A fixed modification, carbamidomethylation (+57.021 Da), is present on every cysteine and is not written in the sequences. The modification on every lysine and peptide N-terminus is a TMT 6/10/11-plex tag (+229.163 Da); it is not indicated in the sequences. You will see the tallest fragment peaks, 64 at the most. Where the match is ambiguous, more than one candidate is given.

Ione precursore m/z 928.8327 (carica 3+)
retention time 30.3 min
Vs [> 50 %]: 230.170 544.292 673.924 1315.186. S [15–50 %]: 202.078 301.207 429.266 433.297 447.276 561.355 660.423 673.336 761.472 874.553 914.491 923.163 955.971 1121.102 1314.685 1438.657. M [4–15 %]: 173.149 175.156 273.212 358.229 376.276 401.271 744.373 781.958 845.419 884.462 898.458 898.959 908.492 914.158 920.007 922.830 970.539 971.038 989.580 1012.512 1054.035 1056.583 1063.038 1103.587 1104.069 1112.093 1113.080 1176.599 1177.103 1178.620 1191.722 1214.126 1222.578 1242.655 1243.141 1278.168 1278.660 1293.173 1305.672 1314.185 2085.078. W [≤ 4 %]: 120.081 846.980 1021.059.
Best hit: AGAN(deam)EATTFETDKDLTVQGK (50%); AGAN(deam)EATTFETDKDITVQGK (50%)
Mass alone cannot separate the I and L versions.
Precursor neutral mass: 2783.476 Da
Peak labels for the first candidate: [(120.081, "Imm-F"), (230.170, "tag ion"), (273.212, "a1"), (301.207, "b1"), (358.229, "b2"), (376.276, "y1"), (401.271, "a3"), (429.266, "b3"), (433.297, "y2"), (544.292, "b4"), (561.355, "y3"), (660.423, "y4"), (673.336, "b5"), (673.924, "y8(2+)"), (744.373, "b6"), (761.472, "y5"), (781.958, "y10(2+)"), (845.419, "b7"), (874.553, "y6"), (898.458, "b13(2+)"), (898.959, "b13(2+) iso1"), (920.007, "y12(2+)"), (922.830, "prec-H2O(3+)"), (923.163, "prec-NH3(3+)"), (955.971, "b14(2+)"), (970.539, "y13(2+)"), (971.038, "y13(2+) iso1"), (989.580, "y7"), (1012.512, "b15(2+)"), (1021.059, "y14(2+)"), (1054.035, "b16-H2O(2+)"), (1056.583, "y15(2+)"), (1063.038, "b16(2+)"), (1112.093, "y16-H2O(2+)"), (1121.102, "y16(2+)"), (1176.599, "b18(2+)"), (1177.103, "b18(2+) iso1"), (1178.620, "y17(2+)"), (1214.126, "y18(2+)"), (1222.578, "b10"), (1242.655, "y19(2+)"), (1438.657, "b12")]

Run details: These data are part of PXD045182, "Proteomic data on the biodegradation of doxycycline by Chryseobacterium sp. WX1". Biological source: Chryseobacterium sp. P567. Sample details: strain: WX1; material: cells; time: 24 h; medium: doxycycline degradation medium. The proteins had been digested by trypsin. Acquired on Orbitrap Exploris 480 with HCD.